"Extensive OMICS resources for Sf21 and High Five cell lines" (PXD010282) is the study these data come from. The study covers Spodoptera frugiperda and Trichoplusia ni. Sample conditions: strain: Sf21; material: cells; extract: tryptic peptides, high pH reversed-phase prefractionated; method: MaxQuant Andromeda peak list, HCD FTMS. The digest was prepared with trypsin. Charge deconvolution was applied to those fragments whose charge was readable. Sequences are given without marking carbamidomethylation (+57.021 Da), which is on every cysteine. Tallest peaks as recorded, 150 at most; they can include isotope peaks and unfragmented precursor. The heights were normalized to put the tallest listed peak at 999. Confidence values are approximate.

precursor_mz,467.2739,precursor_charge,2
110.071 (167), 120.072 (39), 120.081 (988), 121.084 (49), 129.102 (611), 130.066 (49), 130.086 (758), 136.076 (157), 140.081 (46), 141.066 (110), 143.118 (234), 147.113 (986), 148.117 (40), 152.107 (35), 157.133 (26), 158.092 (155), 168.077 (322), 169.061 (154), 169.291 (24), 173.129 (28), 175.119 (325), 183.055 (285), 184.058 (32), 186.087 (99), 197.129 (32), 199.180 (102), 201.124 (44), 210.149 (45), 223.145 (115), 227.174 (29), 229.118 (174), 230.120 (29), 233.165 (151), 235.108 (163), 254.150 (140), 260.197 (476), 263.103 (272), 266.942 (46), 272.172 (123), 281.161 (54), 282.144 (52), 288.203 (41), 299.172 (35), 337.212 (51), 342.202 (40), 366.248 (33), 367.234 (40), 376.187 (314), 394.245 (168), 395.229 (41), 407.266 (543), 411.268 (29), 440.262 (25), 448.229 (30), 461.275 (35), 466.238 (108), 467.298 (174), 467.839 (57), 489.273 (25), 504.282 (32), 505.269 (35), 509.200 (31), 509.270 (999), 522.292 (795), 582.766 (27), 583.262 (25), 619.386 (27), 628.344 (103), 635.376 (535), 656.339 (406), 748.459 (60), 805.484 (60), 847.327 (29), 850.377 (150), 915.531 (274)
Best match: QGLLDFLK
P(correct): 99%
Molecular formula: C44H72N10O12; Cleavages seen: 7 of 7; Precursor neutral mass: 932.533 Da; Residues the ladder does not order: none
Ion assignments: 147.113 y1, 260.197 y2, 407.266 y3, 522.292 y4, 635.376 y5, 748.459 y6, 805.484 y7, 186.087 b2, 299.172 b3, 129.102 y1-H2O, 130.086 y1-NH3, 504.282 y4-H2O, 505.269 y4-NH3, 168.077 b2-H2O, 169.061 b2-NH3, 281.161 b3-H2O, 282.144 b3-NH3, 394.245 b4-H2O, 395.229 b4-NH3, 509.270 b5-H2O, 656.339 b6-H2O, 158.092 a2, 199.180 int. LL-CO, 201.124 int. LD-CO, 227.174 int. LL, 229.118 int. LD, 235.108 int. DF-CO, 263.103 int. DF, 342.202 int. LLD, 376.187 int. LDF, 489.273 int. LLDF, 120.081 immonium F, 121.084 immonium F+i, 148.117 y1+i, 230.120 int. LD+i